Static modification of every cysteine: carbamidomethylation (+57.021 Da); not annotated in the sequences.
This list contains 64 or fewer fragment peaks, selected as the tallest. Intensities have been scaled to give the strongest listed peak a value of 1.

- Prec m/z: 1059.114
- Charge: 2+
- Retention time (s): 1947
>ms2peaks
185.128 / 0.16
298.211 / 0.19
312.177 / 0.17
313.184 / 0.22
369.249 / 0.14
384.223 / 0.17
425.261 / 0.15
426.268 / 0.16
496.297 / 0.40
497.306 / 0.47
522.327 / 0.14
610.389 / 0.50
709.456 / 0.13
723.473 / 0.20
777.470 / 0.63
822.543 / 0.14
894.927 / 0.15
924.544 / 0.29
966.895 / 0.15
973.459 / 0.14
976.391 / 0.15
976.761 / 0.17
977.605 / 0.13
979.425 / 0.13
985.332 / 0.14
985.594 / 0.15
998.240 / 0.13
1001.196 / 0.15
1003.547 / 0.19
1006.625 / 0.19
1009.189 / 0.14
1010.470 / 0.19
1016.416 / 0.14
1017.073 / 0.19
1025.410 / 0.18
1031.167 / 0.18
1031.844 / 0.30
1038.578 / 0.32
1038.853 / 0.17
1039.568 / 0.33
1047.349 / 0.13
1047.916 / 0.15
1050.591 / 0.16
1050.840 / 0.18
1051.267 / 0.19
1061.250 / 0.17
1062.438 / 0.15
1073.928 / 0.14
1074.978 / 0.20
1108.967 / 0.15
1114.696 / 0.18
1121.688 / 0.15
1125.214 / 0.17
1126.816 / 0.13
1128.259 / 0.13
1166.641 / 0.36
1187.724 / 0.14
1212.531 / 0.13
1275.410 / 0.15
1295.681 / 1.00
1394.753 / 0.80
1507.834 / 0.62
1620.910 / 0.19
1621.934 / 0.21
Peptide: IALAQLLVEQNFPAIAIHR, probability 99%
Modifications: none
Elemental formula: C98H161N27O25
Explained intensity: 53%
Species: Homo sapiens
Residues the ladder does not order: I1-A2, P13-I15, H18-R19
Ion assignments:
y2	312.18
y3	425.26
y4	496.30
y7	777.47
y8	924.54
y9	1038.58
y10	1166.64
y11	1295.68
y12	1394.75
y13	1507.83
y14	1620.91
b2	185.13
b3	298.21
b4	369.25
b5	497.31
b6	610.39
b7	723.47
b8	822.54
b15	1621.93
prec-NH3(2+)	1050.59
internal LAQ	313.18
internal ALAQ	384.22
internal LAQL	426.27

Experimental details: Sample from Homo sapiens. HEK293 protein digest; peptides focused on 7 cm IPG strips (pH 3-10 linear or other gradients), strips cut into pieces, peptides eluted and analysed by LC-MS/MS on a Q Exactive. Recorded for this sample: run type: fraction series; strain: HEK293; material: cells; fraction: 20. The experiment used HCD for fragmentation.